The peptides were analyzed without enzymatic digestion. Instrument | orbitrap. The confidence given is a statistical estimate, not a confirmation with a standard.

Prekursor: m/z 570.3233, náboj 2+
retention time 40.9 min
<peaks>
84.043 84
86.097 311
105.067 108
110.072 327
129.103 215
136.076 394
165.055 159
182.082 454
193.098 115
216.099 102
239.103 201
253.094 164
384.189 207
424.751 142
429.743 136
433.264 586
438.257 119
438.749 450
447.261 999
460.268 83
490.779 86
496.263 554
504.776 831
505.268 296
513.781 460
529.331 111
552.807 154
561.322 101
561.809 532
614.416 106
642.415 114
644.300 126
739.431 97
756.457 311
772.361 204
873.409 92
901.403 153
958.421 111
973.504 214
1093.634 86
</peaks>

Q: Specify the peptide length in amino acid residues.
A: Residues: 9.

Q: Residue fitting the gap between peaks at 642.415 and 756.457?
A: The spacing of 114.042 matches asparagine (N), whose residue mass is 114.043.

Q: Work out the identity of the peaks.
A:
Imm-L/I	86.097
Imm-H	110.072
HD internal	253.094
y3	384.189
b7-H2O²⁺	438.257
b7-NH3²⁺	438.749
b7²⁺	447.261
b8-NH3²⁺	496.263
b8²⁺	504.776
b4	529.331
prec-H2O²⁺	561.322
prec-NH3²⁺	561.809
a5	614.416
b5	642.415
b6-NH3	739.431
b6	756.457

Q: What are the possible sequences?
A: RLMKINHDL (prob. 99%)